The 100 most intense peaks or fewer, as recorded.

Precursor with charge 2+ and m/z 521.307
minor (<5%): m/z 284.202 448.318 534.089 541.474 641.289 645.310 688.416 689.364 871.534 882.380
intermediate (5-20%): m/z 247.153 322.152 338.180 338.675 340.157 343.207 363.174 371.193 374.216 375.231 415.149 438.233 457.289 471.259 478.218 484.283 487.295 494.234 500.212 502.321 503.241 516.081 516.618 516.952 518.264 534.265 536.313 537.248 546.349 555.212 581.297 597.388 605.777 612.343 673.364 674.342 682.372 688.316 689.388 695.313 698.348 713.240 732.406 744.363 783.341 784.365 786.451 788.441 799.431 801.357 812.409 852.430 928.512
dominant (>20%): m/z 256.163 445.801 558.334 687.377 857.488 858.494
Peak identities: 256.16: b3, 371.19: AAVE internal, 374.22: y3, 484.28: b5, 487.30: y4, 558.33: y5, 687.38: y6, 786.45: y7, 857.49: y8, 858.49: y8 isotope, 928.51: y9
Ranking:
1. LAAVEALQAR (0.99)
From protein: PSK-family transcription factor (CCNA_00676, A0A0H3C609) | Measured neutral mass: 1040.599 Da | Residues the ladder does not order: Q8-R10

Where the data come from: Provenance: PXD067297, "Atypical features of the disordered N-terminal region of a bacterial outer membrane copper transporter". The sample was sourced from Caulobacter vibrioides NA1000. Recorded for this sample: strain: NA1000; medium: PYE. Digestion was done with trypsin. Mass spectrometer used: timsTOF Pro.